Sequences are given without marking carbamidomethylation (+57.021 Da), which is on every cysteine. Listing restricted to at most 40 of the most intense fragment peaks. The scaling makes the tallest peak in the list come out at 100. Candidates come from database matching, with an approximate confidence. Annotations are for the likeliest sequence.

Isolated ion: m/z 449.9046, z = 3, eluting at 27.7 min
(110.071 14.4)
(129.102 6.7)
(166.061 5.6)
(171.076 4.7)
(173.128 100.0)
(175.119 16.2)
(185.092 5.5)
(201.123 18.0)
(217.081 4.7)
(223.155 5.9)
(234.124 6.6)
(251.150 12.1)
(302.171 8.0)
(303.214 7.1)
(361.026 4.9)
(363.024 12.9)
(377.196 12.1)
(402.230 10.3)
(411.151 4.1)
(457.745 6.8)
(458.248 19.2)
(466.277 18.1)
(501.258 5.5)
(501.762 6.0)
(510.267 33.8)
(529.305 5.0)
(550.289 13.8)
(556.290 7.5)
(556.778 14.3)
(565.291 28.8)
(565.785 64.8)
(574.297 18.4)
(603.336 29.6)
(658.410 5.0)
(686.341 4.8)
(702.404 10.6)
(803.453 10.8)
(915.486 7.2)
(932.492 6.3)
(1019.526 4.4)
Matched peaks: y1+ +R at 175.119, y2+ +K at 303.214, y3+ +Y at 466.277, y4+ +H at 603.336, y4++ at 302.171, y5+ +V at 702.404, y6+ +T at 803.453, y6++ at 402.230, y7+ +E at 932.492, y8+ +S at 1019.526, y8++ at 510.267, y9++ +Q at 574.297, b2+ +SL at 201.123, y7-H2O++ at 457.745, y8-H2O++ at 501.258, y9-H2O++ at 565.291, y9-NH3++ at 565.785, a2+ at 173.128, SE internal at 217.081, immonium H at 110.071, y8-H2O++ isotope at 501.762
Assignment: SLQSETVHYKR - very strong
Monoisotopic mass: 1346.6943 Da
Matched intensity: 73%
Source protein: E3 ubiquitin-protein ligase MGRN1 (MGRN1, O60291)
Taxon: Homo sapiens
Measured neutral mass: 1346.692 Da

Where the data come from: Derived from Homo sapiens. Fragmentation: HCD.